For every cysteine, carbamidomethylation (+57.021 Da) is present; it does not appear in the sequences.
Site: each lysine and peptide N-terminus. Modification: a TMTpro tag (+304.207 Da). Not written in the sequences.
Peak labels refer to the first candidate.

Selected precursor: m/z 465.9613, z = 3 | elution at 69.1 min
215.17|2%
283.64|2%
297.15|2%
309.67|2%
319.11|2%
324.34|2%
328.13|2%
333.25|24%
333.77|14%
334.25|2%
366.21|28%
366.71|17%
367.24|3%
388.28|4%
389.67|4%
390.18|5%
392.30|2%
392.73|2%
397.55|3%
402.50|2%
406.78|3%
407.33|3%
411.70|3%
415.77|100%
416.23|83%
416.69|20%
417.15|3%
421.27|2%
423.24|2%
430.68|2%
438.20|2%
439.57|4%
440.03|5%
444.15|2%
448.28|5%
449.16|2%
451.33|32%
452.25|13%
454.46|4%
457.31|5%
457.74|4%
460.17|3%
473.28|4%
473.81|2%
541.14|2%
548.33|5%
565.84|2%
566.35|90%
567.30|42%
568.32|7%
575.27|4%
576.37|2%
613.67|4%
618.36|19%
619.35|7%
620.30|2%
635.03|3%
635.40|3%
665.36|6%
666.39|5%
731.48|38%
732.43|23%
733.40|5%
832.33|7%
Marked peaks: y1 +K (451.33), y2 +D (566.35), y3 +V (665.36), y3(2+) (333.25), b3 +AIE (618.36), b4 +I (731.48), b4(2+) (366.21), b5(2+) +V (415.77), b6(2+) +D (473.28), y2-H2O (548.33), y1+i (452.25), y2+i (567.30), b3+i (619.35), b4+i (732.43)
ID: AIEIVDK
Match probability: 0.99
Chemical formula: C51[13C]14H112N10[15N]4O18; Theoretical neutral mass: 1394.8630 Da; Precursor error: -0.7 ppm; Bond coverage: 4 of 6; Protein's organism: Streptomyces formicae

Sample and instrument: Organism(s): Streptomyces formicae. The sample: material: whole-cell biomass; medium: SFM agar; time: 5 days growth. The peptides come from proteins digested with trypsin. The instrument in this experiment was Orbitrap Eclipse; ions were fragmented by CID. Expect fragment mass errors of up to 0.5 m/z.